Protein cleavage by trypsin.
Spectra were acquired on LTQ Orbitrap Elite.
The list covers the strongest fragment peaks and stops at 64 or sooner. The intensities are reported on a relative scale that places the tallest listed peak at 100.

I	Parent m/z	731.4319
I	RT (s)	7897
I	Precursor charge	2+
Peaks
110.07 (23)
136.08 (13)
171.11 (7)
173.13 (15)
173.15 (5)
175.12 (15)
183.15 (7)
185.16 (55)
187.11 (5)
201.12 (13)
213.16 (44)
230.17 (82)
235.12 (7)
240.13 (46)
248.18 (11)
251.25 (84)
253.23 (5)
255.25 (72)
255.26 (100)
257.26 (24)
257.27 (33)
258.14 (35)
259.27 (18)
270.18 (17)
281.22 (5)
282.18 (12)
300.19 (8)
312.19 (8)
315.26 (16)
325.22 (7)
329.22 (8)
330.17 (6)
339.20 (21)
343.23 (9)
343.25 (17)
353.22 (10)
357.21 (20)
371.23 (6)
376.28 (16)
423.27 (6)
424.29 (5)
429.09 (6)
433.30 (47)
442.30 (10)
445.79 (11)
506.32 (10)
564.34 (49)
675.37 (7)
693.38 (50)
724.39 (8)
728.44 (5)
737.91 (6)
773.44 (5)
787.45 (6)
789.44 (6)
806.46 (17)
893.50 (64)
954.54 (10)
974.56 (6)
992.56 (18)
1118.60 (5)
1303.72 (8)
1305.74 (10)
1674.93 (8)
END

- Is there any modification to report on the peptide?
  Yes, it bears a TMT 6/10/11-plex tag on K12.

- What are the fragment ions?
  y1 +K[TMT6plex] 376.28, y2 +G 433.30, y3 +M 564.34, y4 +E 693.38, y5 +L 806.46, y6 +S 893.50, y7 +V 992.56, b2 +VL 213.16, b3 +G 270.18, b4 +S 357.21, y4-H2O 675.37, y5-NH3 789.44, y7-H2O 974.56, b4-H2O 339.20, a2 185.16, a4 329.22, int LGS-H2O 240.13, int LGS 258.14, int SLV-H2O 282.18, int SLV 300.19, int SLE 330.17, int LGSL 371.23, whole tag 230.17

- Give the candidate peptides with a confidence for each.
  VLGSLVSLEMGK[TMT6plex], near certain

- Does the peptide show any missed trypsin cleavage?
  No, none.

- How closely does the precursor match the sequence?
  Theory gives m/z 731.4310; the error is then +1.2 ppm.

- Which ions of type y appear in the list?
  y1, y2, y3, y4, y5, y6 and y7.